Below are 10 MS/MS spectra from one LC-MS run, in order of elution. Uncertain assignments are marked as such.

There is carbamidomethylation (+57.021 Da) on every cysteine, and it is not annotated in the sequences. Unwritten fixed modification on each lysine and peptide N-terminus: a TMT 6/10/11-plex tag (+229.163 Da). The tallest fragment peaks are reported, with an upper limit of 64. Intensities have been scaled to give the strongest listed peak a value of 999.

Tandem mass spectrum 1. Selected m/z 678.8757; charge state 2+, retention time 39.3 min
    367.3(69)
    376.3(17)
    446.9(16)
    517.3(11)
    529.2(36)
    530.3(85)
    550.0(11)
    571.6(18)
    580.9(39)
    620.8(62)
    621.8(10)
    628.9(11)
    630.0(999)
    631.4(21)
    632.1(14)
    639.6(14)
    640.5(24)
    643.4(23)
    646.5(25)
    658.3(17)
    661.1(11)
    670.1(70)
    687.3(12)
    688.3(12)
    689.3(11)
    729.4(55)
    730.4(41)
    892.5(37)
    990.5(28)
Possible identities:
1. HPPVS[+79.9663]PGK, very likely, 95%
Modifications: phosphorylation on S5 | Calculated mass: 1355.7368 Da | Cleavages seen: 2 of 7 | From protein: Ankyrin-2 (Ank2, Q8C8R3) | Protein positions: 1885-1892 | Protein's organism: Mus musculus
Peak identities:
    367.3(69) [b1]
    376.3(17) [n/a]
    446.9(16) [n/a]
    517.3(11) [n/a]
    529.2(36) [n/a]
    530.3(85) [y3]
    550.0(11) [n/a]
    571.6(18) [n/a]
    580.9(39) [n/a]
    620.8(62) [n/a]
    621.8(10) [n/a]
    628.9(11) [n/a]
    630.0(999) [parent-H3PO4^2+]
    631.4(21) [n/a]
    632.1(14) [n/a]
    639.6(14) [n/a]
    640.5(24) [n/a]
    643.4(23) [n/a]
    646.5(25) [n/a]
    658.3(17) [n/a]
    661.1(11) [n/a]
    670.1(70) [parent-H2O^2+]
    687.3(12) [n/a]
    688.3(12) [n/a]
    689.3(11) [n/a]
    729.4(55) [b5-H3PO4]
    730.4(41) [n/a]
    892.5(37) [y7-H3PO4]
    990.5(28) [y7]

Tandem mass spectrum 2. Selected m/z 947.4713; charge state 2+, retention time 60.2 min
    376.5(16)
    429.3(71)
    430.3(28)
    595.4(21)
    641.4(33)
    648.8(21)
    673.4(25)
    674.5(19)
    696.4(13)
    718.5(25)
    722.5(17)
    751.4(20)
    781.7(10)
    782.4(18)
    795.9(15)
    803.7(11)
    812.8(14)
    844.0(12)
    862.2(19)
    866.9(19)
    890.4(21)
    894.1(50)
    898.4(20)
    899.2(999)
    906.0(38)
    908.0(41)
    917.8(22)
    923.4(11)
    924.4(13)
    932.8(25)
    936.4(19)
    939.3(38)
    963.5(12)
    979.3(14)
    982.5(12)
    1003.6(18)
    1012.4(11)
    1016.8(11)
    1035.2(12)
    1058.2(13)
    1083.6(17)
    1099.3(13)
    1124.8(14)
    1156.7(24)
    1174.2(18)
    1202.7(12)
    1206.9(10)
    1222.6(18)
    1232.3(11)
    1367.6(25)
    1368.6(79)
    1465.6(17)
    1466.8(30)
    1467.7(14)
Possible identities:
1. AQPS[+79.9663]QAAEEPAEK, very likely, 90%
Modifications: phosphorylation on S4 | Calculated mass: 1892.9287 Da | Cleavages seen: 3 of 12 | From protein: Proteasome subunit alpha type-1 (Psma1, Q9R1P4) | Protein positions: 244-256 | Protein's organism: Mus musculus
Peak identities:
    376.5(16) [n/a]
    429.3(71) [b2]
    430.3(28) [b2 13C]
    595.4(21) [b4-H3PO4]
    641.4(33) [n/a]
    648.8(21) [n/a]
    673.4(25) [y4]
    674.5(19) [n/a]
    696.4(13) [n/a]
    718.5(25) [n/a]
    722.5(17) [n/a]
    751.4(20) [n/a]
    781.7(10) [n/a]
    782.4(18) [n/a]
    795.9(15) [n/a]
    803.7(11) [n/a]
    812.8(14) [n/a]
    844.0(12) [n/a]
    862.2(19) [n/a]
    866.9(19) [n/a]
    890.4(21) [n/a]
    894.1(50) [n/a]
    898.4(20) [n/a]
    899.2(999) [n/a]
    906.0(38) [n/a]
    908.0(41) [n/a]
    917.8(22) [n/a]
    923.4(11) [n/a]
    924.4(13) [n/a]
    932.8(25) [n/a]
    936.4(19) [n/a]
    939.3(38) [n/a]
    963.5(12) [n/a]
    979.3(14) [n/a]
    982.5(12) [n/a]
    1003.6(18) [n/a]
    1012.4(11) [n/a]
    1016.8(11) [n/a]
    1035.2(12) [n/a]
    1058.2(13) [n/a]
    1083.6(17) [n/a]
    1099.3(13) [n/a]
    1124.8(14) [n/a]
    1156.7(24) [n/a]
    1174.2(18) [n/a]
    1202.7(12) [n/a]
    1206.9(10) [n/a]
    1222.6(18) [n/a]
    1232.3(11) [n/a]
    1367.6(25) [y11-H3PO4]
    1368.6(79) [y10]
    1465.6(17) [n/a]
    1466.8(30) [n/a]
    1467.7(14) [n/a]

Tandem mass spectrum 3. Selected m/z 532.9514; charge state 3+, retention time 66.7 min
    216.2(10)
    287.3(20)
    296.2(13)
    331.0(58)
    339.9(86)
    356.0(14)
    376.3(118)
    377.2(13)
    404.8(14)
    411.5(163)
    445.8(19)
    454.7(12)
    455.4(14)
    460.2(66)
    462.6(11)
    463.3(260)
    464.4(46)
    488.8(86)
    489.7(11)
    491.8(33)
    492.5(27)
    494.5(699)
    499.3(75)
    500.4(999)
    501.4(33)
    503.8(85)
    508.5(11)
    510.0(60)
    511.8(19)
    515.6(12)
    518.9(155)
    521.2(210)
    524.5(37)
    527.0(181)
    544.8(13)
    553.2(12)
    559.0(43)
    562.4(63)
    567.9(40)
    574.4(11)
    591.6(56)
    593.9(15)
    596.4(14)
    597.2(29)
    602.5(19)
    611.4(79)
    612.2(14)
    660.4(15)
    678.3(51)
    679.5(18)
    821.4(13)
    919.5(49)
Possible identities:
1. SLS[+79.9663]PPQSQSK, toss-up, 60%
2. S[+79.9663]LSPPQSQSK, long shot, 35%
From protein: BAR/IMD domain-containing adapter protein 2 (Baiap2, Q8BKX1) | Protein positions: 324-333 | Protein's organism: Mus musculus
Peak identities (best match):
    216.2(10) [n/a]
    287.3(20) [n/a]
    296.2(13) [n/a]
    331.0(58) [n/a]
    339.9(86) [y4^2+]
    356.0(14) [n/a]
    376.3(118) [y1]
    377.2(13) [y1 13C]
    404.8(14) [n/a]
    411.5(163) [b6-H3PO4^2+]
    445.8(19) [n/a]
    454.7(12) [n/a]
    455.4(14) [n/a]
    460.2(66) [b6^2+]
    462.6(11) [n/a]
    463.3(260) [y2]
    464.4(46) [y2 13C]
    488.8(86) [n/a]
    489.7(11) [n/a]
    491.8(33) [y7-H2O^2+]
    492.5(27) [n/a]
    494.5(699) [b7-H2O^2+]
    499.3(75) [b3-H3PO4]
    500.4(999) [parent-H3PO4^3+]
    501.4(33) [n/a]
    503.8(85) [b7^2+]
    508.5(11) [n/a]
    510.0(60) [n/a]
    511.8(19) [n/a]
    515.6(12) [n/a]
    518.9(155) [b8-H3PO4^2+]
    521.2(210) [n/a]
    524.5(37) [n/a]
    527.0(181) [parent-H2O^3+]
    544.8(13) [n/a]
    553.2(12) [n/a]
    559.0(43) [n/a]
    562.4(63) [b9-H3PO4^2+]
    567.9(40) [b8^2+]
    574.4(11) [n/a]
    591.6(56) [n/a]
    593.9(15) [n/a]
    596.4(14) [b4-H3PO4]
    597.2(29) [b3]
    602.5(19) [n/a]
    611.4(79) [b9^2+]
    612.2(14) [n/a]
    660.4(15) [n/a]
    678.3(51) [y4]
    679.5(18) [y4 13C]
    821.4(13) [b6-H3PO4]
    919.5(49) [b6]

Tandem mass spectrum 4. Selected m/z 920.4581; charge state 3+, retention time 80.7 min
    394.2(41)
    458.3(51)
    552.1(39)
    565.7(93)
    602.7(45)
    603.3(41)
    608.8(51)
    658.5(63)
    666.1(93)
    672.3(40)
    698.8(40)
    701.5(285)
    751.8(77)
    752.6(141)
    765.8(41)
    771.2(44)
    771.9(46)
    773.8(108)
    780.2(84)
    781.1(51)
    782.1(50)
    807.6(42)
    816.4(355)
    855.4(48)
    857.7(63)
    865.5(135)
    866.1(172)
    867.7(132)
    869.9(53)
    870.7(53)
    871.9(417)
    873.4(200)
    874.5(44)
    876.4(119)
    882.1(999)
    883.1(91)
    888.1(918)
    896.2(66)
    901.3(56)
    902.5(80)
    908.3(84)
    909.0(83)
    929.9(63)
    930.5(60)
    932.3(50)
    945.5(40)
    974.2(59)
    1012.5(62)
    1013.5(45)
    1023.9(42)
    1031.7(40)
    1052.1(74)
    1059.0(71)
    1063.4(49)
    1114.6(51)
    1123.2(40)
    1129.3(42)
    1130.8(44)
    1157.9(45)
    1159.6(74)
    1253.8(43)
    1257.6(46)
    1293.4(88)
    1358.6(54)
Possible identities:
1. KAEGATLSNATGAVESTS[+79.9663]QAGDR, toss-up, 55%
2. KAEGATLSNATGAVES[+79.9663]TSQAGDR, long shot, 30%
3. KAEGATLSNATGAVEST[+79.9663]SQAGDR, long shot, 15%
From protein: Protein kinase C and casein kinase substrate in neurons protein 1 (Pacsin1, Q61644) | Protein positions: 319-341 | Protein's organism: Mus musculus
Peak identities (best match):
    394.2(41) [n/a]
    458.3(51) [n/a]
    552.1(39) [n/a]
    565.7(93) [b7^2+ or y10^2+]
    602.7(45) [n/a]
    603.3(41) [n/a]
    608.8(51) [n/a]
    658.5(63) [b2]
    666.1(93) [b9^2+]
    672.3(40) [n/a]
    698.8(40) [n/a]
    701.5(285) [b10^2+]
    751.8(77) [n/a]
    752.6(141) [n/a]
    765.8(41) [n/a]
    771.2(44) [n/a]
    771.9(46) [n/a]
    773.8(108) [n/a]
    780.2(84) [b12^2+]
    781.1(51) [n/a]
    782.1(50) [n/a]
    807.6(42) [n/a]
    816.4(355) [n/a]
    855.4(48) [n/a]
    857.7(63) [n/a]
    865.5(135) [b14^2+]
    866.1(172) [n/a]
    867.7(132) [n/a]
    869.9(53) [n/a]
    870.7(53) [n/a]
    871.9(417) [y17^2+]
    873.4(200) [n/a]
    874.5(44) [n/a]
    876.4(119) [n/a]
    882.1(999) [n/a]
    883.1(91) [n/a]
    888.1(918) [parent-H3PO4^3+]
    896.2(66) [n/a]
    901.3(56) [y8]
    902.5(80) [n/a]
    908.3(84) [n/a]
    909.0(83) [n/a]
    929.9(63) [n/a]
    930.5(60) [n/a]
    932.3(50) [y9-H3PO4]
    945.5(40) [n/a]
    974.2(59) [n/a]
    1012.5(62) [n/a]
    1013.5(45) [n/a]
    1023.9(42) [n/a]
    1031.7(40) [n/a]
    1052.1(74) [n/a]
    1059.0(71) [n/a]
    1063.4(49) [n/a]
    1114.6(51) [n/a]
    1123.2(40) [n/a]
    1129.3(42) [y10]
    1130.8(44) [n/a]
    1157.9(45) [n/a]
    1159.6(74) [y12-H3PO4]
    1253.8(43) [n/a]
    1257.6(46) [y12]
    1293.4(88) [b22^2+]
    1358.6(54) [y13]

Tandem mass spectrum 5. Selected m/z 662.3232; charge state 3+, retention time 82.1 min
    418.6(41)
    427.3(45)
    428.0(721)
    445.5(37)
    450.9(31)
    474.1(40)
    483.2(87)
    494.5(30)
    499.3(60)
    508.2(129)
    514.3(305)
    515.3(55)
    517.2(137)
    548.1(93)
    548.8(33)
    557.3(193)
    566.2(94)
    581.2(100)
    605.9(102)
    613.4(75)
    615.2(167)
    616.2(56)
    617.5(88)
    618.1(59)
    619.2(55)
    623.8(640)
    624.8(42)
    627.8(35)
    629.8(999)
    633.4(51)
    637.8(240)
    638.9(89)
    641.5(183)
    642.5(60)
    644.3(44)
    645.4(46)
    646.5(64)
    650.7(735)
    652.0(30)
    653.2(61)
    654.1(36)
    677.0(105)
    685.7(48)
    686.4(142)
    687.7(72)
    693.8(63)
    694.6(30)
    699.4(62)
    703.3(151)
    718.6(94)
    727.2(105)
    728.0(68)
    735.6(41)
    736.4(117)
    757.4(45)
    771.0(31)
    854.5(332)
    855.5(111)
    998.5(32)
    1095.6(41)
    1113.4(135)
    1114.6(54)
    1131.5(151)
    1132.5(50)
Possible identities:
1. SPS[+79.9663]PPPDGSPAATPEIR, likely, 70%
2. S[+79.9663]PSPPPDGSPAATPEIR, long shot, 30%
From protein: Myc box-dependent-interacting protein 1 (Bin1, O08539) | Protein positions: 296-312 | Protein's organism: Mus musculus
Peak identities (best match):
    418.6(41) [n/a]
    427.3(45) [n/a]
    428.0(721) [y8^2+]
    445.5(37) [n/a]
    450.9(31) [n/a]
    474.1(40) [n/a]
    483.2(87) [b3-H3PO4]
    494.5(30) [n/a]
    499.3(60) [n/a]
    508.2(129) [n/a]
    514.3(305) [y4]
    515.3(55) [y4 13C]
    517.2(137) [b9-H3PO4^2+]
    548.1(93) [n/a]
    548.8(33) [n/a]
    557.3(193) [y11^2+ or b9-H2O^2+]
    566.2(94) [b9^2+ or b10-H3PO4^2+]
    581.2(100) [b3]
    605.9(102) [y12^2+ or b10-H2O^2+]
    613.4(75) [n/a]
    615.2(167) [y5]
    616.2(56) [y5 13C]
    617.5(88) [n/a]
    618.1(59) [n/a]
    619.2(55) [n/a]
    623.8(640) [n/a]
    624.8(42) [n/a]
    627.8(35) [n/a]
    629.8(999) [parent-H3PO4^3+]
    633.4(51) [n/a]
    637.8(240) [n/a]
    638.9(89) [n/a]
    641.5(183) [b11-H2O^2+]
    642.5(60) [n/a]
    644.3(44) [n/a]
    645.4(46) [n/a]
    646.5(64) [n/a]
    650.7(735) [b11^2+]
    652.0(30) [n/a]
    653.2(61) [n/a]
    654.1(36) [n/a]
    677.0(105) [b12-H2O^2+]
    685.7(48) [n/a]
    686.4(142) [y6]
    687.7(72) [n/a]
    693.8(63) [n/a]
    694.6(30) [n/a]
    699.4(62) [n/a]
    703.3(151) [y14^2+]
    718.6(94) [n/a]
    727.2(105) [b13-H2O^2+]
    728.0(68) [n/a]
    735.6(41) [n/a]
    736.4(117) [n/a]
    757.4(45) [n/a]
    771.0(31) [n/a]
    854.5(332) [y8]
    855.5(111) [y8 13C]
    998.5(32) [y10]
    1095.6(41) [n/a]
    1113.4(135) [y11 or b9-H2O]
    1114.6(54) [n/a]
    1131.5(151) [b9]
    1132.5(50) [b9 13C]

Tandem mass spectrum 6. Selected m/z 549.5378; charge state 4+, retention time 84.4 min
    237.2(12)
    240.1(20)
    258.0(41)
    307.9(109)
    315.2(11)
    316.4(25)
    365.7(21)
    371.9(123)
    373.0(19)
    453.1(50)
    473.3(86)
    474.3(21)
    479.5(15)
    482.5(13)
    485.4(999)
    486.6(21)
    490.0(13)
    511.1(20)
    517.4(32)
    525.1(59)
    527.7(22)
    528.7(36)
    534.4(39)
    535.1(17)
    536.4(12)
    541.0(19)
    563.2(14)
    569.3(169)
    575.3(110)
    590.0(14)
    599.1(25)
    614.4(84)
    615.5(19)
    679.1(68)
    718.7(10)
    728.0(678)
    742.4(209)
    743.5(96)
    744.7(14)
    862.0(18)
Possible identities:
1. AALEQPCEGS[+79.9663]LTRPK, very likely, 85%
2. AALEQPCEGSLT[+79.9663]RPK, long shot, 15%
Modifications: phosphorylation on S10 | Calculated mass: 2194.1223 Da | Cleavages seen: 6 of 14 | From protein: Complexin-2 (Cplx2, P84086) | Protein positions: 84-98 | Protein's organism: Mus musculus
Peak identities (best match):
    237.2(12) [n/a]
    240.1(20) [n/a]
    258.0(41) [n/a]
    307.9(109) [b4^2+]
    315.2(11) [n/a]
    316.4(25) [n/a]
    365.7(21) [y4^2+]
    371.9(123) [b5^2+]
    373.0(19) [n/a]
    453.1(50) [n/a]
    473.3(86) [y2]
    474.3(21) [y2 13C]
    479.5(15) [n/a]
    482.5(13) [n/a]
    485.4(999) [b3 or y10^3+]
    486.6(21) [n/a]
    490.0(13) [n/a]
    511.1(20) [n/a]
    517.4(32) [n/a]
    525.1(59) [n/a]
    527.7(22) [n/a]
    528.7(36) [n/a]
    534.4(39) [y7^2+]
    535.1(17) [n/a]
    536.4(12) [n/a]
    541.0(19) [n/a]
    563.2(14) [n/a]
    569.3(169) [n/a]
    575.3(110) [n/a]
    590.0(14) [n/a]
    599.1(25) [y8^2+]
    614.4(84) [b4]
    615.5(19) [b4 13C]
    679.1(68) [n/a]
    718.7(10) [n/a]
    728.0(678) [n/a]
    742.4(209) [b5]
    743.5(96) [b5 13C]
    744.7(14) [n/a]
    862.0(18) [n/a]

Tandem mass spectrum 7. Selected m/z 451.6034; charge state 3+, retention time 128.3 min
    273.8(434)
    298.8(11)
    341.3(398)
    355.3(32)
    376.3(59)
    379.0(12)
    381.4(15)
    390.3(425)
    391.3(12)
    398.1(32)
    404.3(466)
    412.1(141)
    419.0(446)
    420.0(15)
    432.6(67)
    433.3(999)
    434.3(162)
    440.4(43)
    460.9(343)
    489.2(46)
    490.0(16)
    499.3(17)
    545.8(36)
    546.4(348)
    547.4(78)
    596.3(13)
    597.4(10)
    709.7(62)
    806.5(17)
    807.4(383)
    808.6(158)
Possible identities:
1. SLS[+79.9663]PIIGK, toss-up, 50%
2. S[+79.9663]LSPIIGK, toss-up, 45%
From protein: Band 4.1-like protein 1 (Epb41l1, Q9Z2H5) | Protein positions: 780-787 | Protein's organism: Mus musculus
Peak identities (best match):
    273.8(434) [y3^2+]
    298.8(11) [n/a]
    341.3(398) [n/a]
    355.3(32) [b5-H3PO4^2+]
    376.3(59) [y1]
    379.0(12) [n/a]
    381.4(15) [n/a]
    390.3(425) [n/a]
    391.3(12) [n/a]
    398.1(32) [n/a]
    404.3(466) [b5^2+]
    412.1(141) [b6-H3PO4^2+]
    419.0(446) [parent-H3PO4^3+]
    420.0(15) [n/a]
    432.6(67) [n/a]
    433.3(999) [y2]
    434.3(162) [y2 13C]
    440.4(43) [b7-H3PO4^2+]
    460.9(343) [b6^2+]
    489.2(46) [b7^2+]
    490.0(16) [n/a]
    499.3(17) [b3-H3PO4]
    545.8(36) [n/a]
    546.4(348) [y3]
    547.4(78) [y3 13C]
    596.3(13) [b4-H3PO4]
    597.4(10) [n/a]
    709.7(62) [n/a]
    806.5(17) [n/a]
    807.4(383) [b5]
    808.6(158) [b5 13C]

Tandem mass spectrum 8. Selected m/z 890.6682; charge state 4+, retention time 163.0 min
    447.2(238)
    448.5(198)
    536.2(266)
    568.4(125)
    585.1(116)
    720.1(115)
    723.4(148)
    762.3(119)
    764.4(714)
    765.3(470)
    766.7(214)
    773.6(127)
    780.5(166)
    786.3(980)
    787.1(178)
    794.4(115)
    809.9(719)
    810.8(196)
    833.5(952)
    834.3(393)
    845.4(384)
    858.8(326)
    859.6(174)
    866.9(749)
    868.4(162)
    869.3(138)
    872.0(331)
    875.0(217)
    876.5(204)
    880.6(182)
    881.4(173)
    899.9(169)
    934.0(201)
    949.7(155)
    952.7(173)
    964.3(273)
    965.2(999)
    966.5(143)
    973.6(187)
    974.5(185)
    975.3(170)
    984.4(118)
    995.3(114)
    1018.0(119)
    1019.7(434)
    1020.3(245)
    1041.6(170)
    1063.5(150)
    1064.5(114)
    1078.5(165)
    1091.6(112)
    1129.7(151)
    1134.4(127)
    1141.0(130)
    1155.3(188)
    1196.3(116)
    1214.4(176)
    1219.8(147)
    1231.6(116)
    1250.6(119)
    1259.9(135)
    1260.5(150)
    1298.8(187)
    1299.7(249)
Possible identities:
1. LGAEEERPGT[+79.9663]PELAPAPMQAAAVAEPMPS[+79.9663]PR, very likely, 90%
Modifications: phosphorylation on T10 and phosphorylation on S29 | Calculated mass: 3558.6492 Da | Cleavages seen: 7 of 30 | From protein: SH3 and multiple ankyrin repeat domains protein 3 (Shank3, Q4ACU6) | Protein positions: 1225-1255 | Protein's organism: Mus musculus
Peak identities:
    447.2(238) [n/a]
    448.5(198) [n/a]
    536.2(266) [y4]
    568.4(125) [n/a]
    585.1(116) [b9^2+]
    720.1(115) [n/a]
    723.4(148) [n/a]
    762.3(119) [n/a]
    764.4(714) [y6]
    765.3(470) [n/a]
    766.7(214) [n/a]
    773.6(127) [n/a]
    780.5(166) [n/a]
    786.3(980) [n/a]
    787.1(178) [n/a]
    794.4(115) [n/a]
    809.9(719) [n/a]
    810.8(196) [n/a]
    833.5(952) [n/a]
    834.3(393) [n/a]
    845.4(384) [n/a]
    858.8(326) [n/a]
    859.6(174) [n/a]
    866.9(749) [n/a]
    868.4(162) [n/a]
    869.3(138) [n/a]
    872.0(331) [n/a]
    875.0(217) [n/a]
    876.5(204) [n/a]
    880.6(182) [n/a]
    881.4(173) [n/a]
    899.9(169) [n/a]
    934.0(201) [n/a]
    949.7(155) [n/a]
    952.7(173) [n/a]
    964.3(273) [y8 or b17-H3PO4^2+]
    965.2(999) [n/a]
    966.5(143) [n/a]
    973.6(187) [n/a]
    974.5(185) [n/a]
    975.3(170) [n/a]
    984.4(118) [n/a]
    995.3(114) [n/a]
    1018.0(119) [n/a]
    1019.7(434) [n/a]
    1020.3(245) [n/a]
    1041.6(170) [n/a]
    1063.5(150) [y9]
    1064.5(114) [y9 13C]
    1078.5(165) [b18^2+]
    1091.6(112) [n/a]
    1129.7(151) [n/a]
    1134.4(127) [y10]
    1141.0(130) [n/a]
    1155.3(188) [n/a]
    1196.3(116) [n/a]
    1214.4(176) [n/a]
    1219.8(147) [n/a]
    1231.6(116) [n/a]
    1250.6(119) [n/a]
    1259.9(135) [n/a]
    1260.5(150) [n/a]
    1298.8(187) [b23^2+]
    1299.7(249) [n/a]

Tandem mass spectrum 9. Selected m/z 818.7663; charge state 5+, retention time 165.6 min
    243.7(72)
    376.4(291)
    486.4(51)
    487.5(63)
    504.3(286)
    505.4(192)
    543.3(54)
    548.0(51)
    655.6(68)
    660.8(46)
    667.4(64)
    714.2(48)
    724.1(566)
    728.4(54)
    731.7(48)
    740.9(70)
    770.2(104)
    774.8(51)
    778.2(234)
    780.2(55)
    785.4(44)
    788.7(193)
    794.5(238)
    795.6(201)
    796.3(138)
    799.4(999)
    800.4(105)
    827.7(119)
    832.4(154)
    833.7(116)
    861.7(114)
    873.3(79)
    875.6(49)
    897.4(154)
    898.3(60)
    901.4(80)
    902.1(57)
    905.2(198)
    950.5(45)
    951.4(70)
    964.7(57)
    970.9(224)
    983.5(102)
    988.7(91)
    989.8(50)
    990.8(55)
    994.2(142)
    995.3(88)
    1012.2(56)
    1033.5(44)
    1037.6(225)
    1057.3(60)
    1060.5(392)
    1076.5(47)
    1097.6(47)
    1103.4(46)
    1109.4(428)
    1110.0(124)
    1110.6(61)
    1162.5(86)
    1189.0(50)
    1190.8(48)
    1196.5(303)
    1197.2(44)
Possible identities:
1. AELEEMEEVHPS[+79.9663]DEEEEETKAES[+79.9663]FYQK, toss-up, 45%
2. AELEEMEEVHPS[+79.9663]DEEEEET[+79.9663]KAESFYQK, long shot, 25%
3. AELEEMEEVHPSDEEEEET[+79.9663]KAES[+79.9663]FYQK, long shot, 15%
From protein: Microtubule-associated protein 1A (Map1a, Q9QYR6) | Protein positions: 656-682 | Protein's organism: Mus musculus
Peak identities (best match):
    243.7(72) [n/a]
    376.4(291) [y1]
    486.4(51) [n/a]
    487.5(63) [n/a]
    504.3(286) [y2]
    505.4(192) [n/a]
    543.3(54) [b3]
    548.0(51) [n/a]
    655.6(68) [n/a]
    660.8(46) [n/a]
    667.4(64) [y3]
    714.2(48) [n/a]
    724.1(566) [n/a]
    728.4(54) [n/a]
    731.7(48) [n/a]
    740.9(70) [n/a]
    770.2(104) [y8^2+]
    774.8(51) [n/a]
    778.2(234) [n/a]
    780.2(55) [n/a]
    785.4(44) [n/a]
    788.7(193) [n/a]
    794.5(238) [n/a]
    795.6(201) [n/a]
    796.3(138) [n/a]
    799.4(999) [parent-H3PO4^5+]
    800.4(105) [n/a]
    827.7(119) [n/a]
    832.4(154) [n/a]
    833.7(116) [n/a]
    861.7(114) [n/a]
    873.3(79) [n/a]
    875.6(49) [n/a]
    897.4(154) [n/a]
    898.3(60) [n/a]
    901.4(80) [n/a]
    902.1(57) [n/a]
    905.2(198) [n/a]
    950.5(45) [n/a]
    951.4(70) [n/a]
    964.7(57) [n/a]
    970.9(224) [n/a]
    983.5(102) [b15-H3PO4^2+]
    988.7(91) [n/a]
    989.8(50) [n/a]
    990.8(55) [n/a]
    994.2(142) [b21^3+]
    995.3(88) [n/a]
    1012.2(56) [n/a]
    1033.5(44) [n/a]
    1037.6(225) [n/a]
    1057.3(60) [n/a]
    1060.5(392) [b23-H3PO4^3+]
    1076.5(47) [n/a]
    1097.6(47) [n/a]
    1103.4(46) [n/a]
    1109.4(428) [b24-H3PO4^3+]
    1110.0(124) [n/a]
    1110.6(61) [n/a]
    1162.5(86) [a8]
    1189.0(50) [n/a]
    1190.8(48) [n/a]
    1196.5(303) [b25^3+]
    1197.2(44) [n/a]

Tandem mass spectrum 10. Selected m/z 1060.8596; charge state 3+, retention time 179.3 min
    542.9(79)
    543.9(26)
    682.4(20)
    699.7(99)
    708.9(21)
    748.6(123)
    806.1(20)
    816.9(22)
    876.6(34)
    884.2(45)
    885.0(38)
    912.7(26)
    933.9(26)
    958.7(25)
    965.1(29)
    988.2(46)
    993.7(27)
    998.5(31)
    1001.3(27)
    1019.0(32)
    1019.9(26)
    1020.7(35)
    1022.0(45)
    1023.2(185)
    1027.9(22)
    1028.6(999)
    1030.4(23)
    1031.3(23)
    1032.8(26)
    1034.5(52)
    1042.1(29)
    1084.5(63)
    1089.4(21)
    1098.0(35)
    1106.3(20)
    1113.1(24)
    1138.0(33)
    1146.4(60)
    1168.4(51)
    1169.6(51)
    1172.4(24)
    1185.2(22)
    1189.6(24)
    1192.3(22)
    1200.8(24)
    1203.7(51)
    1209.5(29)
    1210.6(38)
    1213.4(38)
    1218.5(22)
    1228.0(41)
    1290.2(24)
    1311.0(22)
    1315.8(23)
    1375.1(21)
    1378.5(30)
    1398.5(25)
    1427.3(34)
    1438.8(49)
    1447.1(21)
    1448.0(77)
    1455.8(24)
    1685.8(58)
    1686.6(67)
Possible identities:
1. VVTEKS[+79.9663]PTDWALFTYEGNSNDIR, very likely, 85%
2. something else, long shot, 15%
Modifications: phosphorylation on S6 | Calculated mass: 3179.5582 Da | Cleavages seen: 4 of 22 | From protein: Drebrin-like protein (Dbnl, Q62418) | Protein positions: 19-41 | Protein's organism: Mus musculus
Peak identities:
    542.9(79) [b6-H3PO4^2+]
    543.9(26) [n/a]
    682.4(20) [n/a]
    699.7(99) [b9-H3PO4^2+]
    708.9(21) [n/a]
    748.6(123) [b9^2+]
    806.1(20) [n/a]
    816.9(22) [n/a]
    876.6(34) [n/a]
    884.2(45) [n/a]
    885.0(38) [n/a]
    912.7(26) [n/a]
    933.9(26) [n/a]
    958.7(25) [n/a]
    965.1(29) [n/a]
    988.2(46) [n/a]
    993.7(27) [n/a]
    998.5(31) [n/a]
    1001.3(27) [n/a]
    1019.0(32) [n/a]
    1019.9(26) [n/a]
    1020.7(35) [n/a]
    1022.0(45) [n/a]
    1023.2(185) [n/a]
    1027.9(22) [n/a]
    1028.6(999) [parent-H3PO4^3+]
    1030.4(23) [n/a]
    1031.3(23) [n/a]
    1032.8(26) [n/a]
    1034.5(52) [y18-H3PO4^2+]
    1042.1(29) [n/a]
    1084.5(63) [n/a]
    1089.4(21) [n/a]
    1098.0(35) [n/a]
    1106.3(20) [n/a]
    1113.1(24) [n/a]
    1138.0(33) [n/a]
    1146.4(60) [n/a]
    1168.4(51) [y10]
    1169.6(51) [n/a]
    1172.4(24) [n/a]
    1185.2(22) [n/a]
    1189.6(24) [n/a]
    1192.3(22) [n/a]
    1200.8(24) [n/a]
    1203.7(51) [b16^2+]
    1209.5(29) [n/a]
    1210.6(38) [n/a]
    1213.4(38) [n/a]
    1218.5(22) [n/a]
    1228.0(41) [n/a]
    1290.2(24) [n/a]
    1311.0(22) [n/a]
    1315.8(23) [y11]
    1375.1(21) [n/a]
    1378.5(30) [n/a]
    1398.5(25) [b21-H3PO4^2+]
    1427.3(34) [n/a]
    1438.8(49) [n/a]
    1447.1(21) [n/a]
    1448.0(77) [n/a]
    1455.8(24) [n/a]
    1685.8(58) [y14]
    1686.6(67) [n/a]

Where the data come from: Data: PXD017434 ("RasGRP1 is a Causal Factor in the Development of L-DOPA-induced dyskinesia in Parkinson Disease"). The sample comes from Mus musculus. Sample conditions: material: striatum; treatment: L-DOPA; extract: phosphopeptide enrichment (Fe-NTA). Cleaved with trypsin. Acquisition: CID on Orbitrap Fusion. Low-resolution MS/MS; allow 0.5 m/z on fragment masses.